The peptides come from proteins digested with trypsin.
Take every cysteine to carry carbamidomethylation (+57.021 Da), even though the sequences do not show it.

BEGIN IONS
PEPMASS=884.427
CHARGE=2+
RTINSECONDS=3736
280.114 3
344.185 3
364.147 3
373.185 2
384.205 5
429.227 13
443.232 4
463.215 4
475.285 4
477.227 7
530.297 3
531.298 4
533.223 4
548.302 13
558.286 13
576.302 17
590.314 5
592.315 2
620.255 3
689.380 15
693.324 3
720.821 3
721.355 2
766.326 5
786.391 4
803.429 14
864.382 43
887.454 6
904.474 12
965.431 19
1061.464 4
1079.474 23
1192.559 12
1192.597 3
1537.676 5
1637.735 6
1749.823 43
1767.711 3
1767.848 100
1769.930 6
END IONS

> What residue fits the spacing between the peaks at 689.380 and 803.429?
The separation is 114.049, consistent with asparagine (N) at residue mass 114.043.

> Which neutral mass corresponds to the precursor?
Take the m/z, subtract 1.00728, multiply what remains by 2, and you get 1766.839 Da.

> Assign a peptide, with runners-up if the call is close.
IVDTFLNTPFSNDER
Probability correct: 0.99

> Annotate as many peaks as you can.
m/z 364.147: int DTF
m/z 429.227: b4
m/z 463.215: int VDTF
m/z 533.223: y4
m/z 548.302: a5
m/z 558.286: b5-H2O
m/z 576.302: b5
m/z 620.255: y5
m/z 689.380: b6
m/z 786.391: b7-NH3
m/z 803.429: b7
m/z 864.382: y7
m/z 887.454: b8-NH3
m/z 904.474: b8
m/z 965.431: y8
m/z 1061.464: y9-H2O
m/z 1079.474: y9
m/z 1192.559: y10
m/z 1537.676: y13-H2O
m/z 1637.735: y14-NH3
m/z 1767.848: precursor

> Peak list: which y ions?
y4, y5, y7, y8, y9 and y10.

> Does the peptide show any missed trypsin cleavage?
No missed cleavages.

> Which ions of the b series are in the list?
b4, b5, b6, b7 and b8.

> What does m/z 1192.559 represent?
The peak at m/z 1192.559 is y10: the last 10 residues (LNTPFSNDER), charge 1+.